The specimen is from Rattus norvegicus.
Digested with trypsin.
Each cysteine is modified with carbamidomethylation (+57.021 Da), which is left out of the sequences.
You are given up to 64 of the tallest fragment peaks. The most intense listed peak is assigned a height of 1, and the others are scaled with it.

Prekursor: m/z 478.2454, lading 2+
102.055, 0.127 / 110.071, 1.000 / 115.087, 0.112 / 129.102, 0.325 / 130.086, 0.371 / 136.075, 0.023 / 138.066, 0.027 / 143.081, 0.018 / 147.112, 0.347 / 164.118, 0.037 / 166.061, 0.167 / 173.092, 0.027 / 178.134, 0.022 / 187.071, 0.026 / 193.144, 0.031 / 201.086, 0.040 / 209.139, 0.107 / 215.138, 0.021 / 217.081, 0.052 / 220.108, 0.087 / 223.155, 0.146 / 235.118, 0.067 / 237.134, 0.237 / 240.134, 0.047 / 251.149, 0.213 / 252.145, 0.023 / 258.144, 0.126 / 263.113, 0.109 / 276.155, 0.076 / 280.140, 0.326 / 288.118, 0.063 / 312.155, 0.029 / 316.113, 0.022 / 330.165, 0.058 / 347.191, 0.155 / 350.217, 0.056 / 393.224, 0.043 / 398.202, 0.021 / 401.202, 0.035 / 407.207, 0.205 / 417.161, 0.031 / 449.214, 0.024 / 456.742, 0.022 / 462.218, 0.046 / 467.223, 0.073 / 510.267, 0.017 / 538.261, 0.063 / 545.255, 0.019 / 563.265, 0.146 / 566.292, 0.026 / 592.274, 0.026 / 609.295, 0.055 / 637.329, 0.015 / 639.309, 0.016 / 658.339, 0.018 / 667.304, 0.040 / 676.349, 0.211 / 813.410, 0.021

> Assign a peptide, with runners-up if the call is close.
[Carbamyl]-VHLTDAEK (fairly confident, 90%)

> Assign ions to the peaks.
  102.06 immonium E
  110.07 immonium H
  115.09 a1
  129.10 y1-18
  130.09 y1-17
  143.08 b1
  147.11 y1
  173.09 internal AE-28
  187.07 internal DA
  201.09 internal AE
  215.14 internal LT
  217.08 internal TD
  223.16 internal HL-28
  251.15 internal HL
  252.15 a2
  258.14 y2-18
  276.16 y2
  280.14 b2
  288.12 internal TDA
  316.11 internal DAE
  330.17 y3-17
  347.19 y3
  393.22 b3
  398.20 y7-18^2
  401.20 internal LTDA
  407.21 y7^2
  417.16 internal TDAE
  462.22 y4
  467.22 internal HLTD
  545.26 y5-18
  563.27 y5
  609.30 b5
  658.34 y6-18
  676.35 y6
  813.41 y7

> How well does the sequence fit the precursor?
Calculated m/z: 478.2458; error: -0.8 ppm.

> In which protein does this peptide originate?
Hemoglobin subunit beta-2 (P11517), residues 2 to 9 (not unique: other genes encoding it, 5).

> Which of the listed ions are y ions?
y1, y2, y3, y4, y5, y6 and y7.